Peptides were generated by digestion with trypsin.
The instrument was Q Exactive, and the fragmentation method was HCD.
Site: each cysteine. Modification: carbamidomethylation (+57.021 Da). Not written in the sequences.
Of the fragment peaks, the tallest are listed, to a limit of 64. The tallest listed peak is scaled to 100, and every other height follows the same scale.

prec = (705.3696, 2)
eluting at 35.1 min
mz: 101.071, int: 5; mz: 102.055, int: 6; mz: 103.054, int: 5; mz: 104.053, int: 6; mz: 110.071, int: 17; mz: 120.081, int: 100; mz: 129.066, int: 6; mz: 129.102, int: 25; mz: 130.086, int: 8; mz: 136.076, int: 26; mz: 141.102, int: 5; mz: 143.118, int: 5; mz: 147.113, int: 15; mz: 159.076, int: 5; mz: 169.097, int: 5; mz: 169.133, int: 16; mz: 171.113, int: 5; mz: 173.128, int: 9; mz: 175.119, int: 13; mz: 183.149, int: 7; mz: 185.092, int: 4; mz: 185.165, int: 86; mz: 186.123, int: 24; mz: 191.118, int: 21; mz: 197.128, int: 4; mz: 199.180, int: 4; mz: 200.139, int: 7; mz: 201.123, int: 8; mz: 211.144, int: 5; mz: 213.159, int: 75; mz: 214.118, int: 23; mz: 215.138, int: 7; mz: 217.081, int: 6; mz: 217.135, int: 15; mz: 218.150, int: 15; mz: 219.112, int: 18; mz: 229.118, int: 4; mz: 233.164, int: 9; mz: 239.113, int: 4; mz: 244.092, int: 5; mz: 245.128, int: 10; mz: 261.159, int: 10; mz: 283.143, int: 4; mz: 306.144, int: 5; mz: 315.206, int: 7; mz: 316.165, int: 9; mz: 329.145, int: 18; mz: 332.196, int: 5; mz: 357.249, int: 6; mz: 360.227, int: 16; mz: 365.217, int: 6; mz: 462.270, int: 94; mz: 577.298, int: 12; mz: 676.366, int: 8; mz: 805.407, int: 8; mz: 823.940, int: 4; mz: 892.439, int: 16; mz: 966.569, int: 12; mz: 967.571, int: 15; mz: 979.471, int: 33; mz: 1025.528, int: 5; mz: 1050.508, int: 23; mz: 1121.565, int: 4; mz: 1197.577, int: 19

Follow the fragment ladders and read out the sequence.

Precursor record: m/z 705.3696 | charge 2+ | neutral mass 1408.725 Da.

y ladder from the C-terminus, baseline water + proton = 19.018:
y1 147.113: +128.095 = K
y2 218.150: +71.037 = A
y3 365.217: +147.067 = F
y4 462.270: +97.053 = P
y5 577.298: +115.028 = D
y6 676.366: +99.068 = V
y7 805.407: +129.041 = E
y8 892.439: +87.032 = S
y9 979.471: +87.032 = S
y10 1050.508: +71.037 = A
y11 1197.577: +147.069 = F
Remaining mass between the last y ion and MH+: 212.15 = a mass that would fit L/I + V

We read the b series from the N-terminus, starting from a proton (1.007):
b2 213.159: +212.152 = a mass that would fit L/I + V
b3 360.227: +147.068 = F

Sequence with mass gaps: [212.152]FASSEVDPFAK.

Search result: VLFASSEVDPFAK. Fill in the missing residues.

212.152 = VL (calculated 212.152)
The peptide's calculated mass is 1408.724 Da.

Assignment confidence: very strong
Ions assigned: 102.06 = imm(E), 120.08 = imm(F), 129.10 = y1-H2O, 130.09 = y1-NH3, 147.11 = y1, 159.08 = int AS, 185.17 = a2, 191.12 = int FA-CO, 200.14 = y2-H2O, 201.12 = y2-NH3, 213.16 = b2, 217.08 = int SE, 218.15 = y2, 219.11 = int FA, 229.12 = int EV, 233.16 = int LF-CO, 245.13 = int PF, 261.16 = int LF, 306.14 = int FAS, 316.17 = int PFA, 332.20 = int LFA, 360.23 = b3, 365.22 = y3, 462.27 = y4, 577.30 = y5, 676.37 = y6, 805.41 = y7, 892.44 = y8, 979.47 = y9, 1050.51 = y10, 1197.58 = y11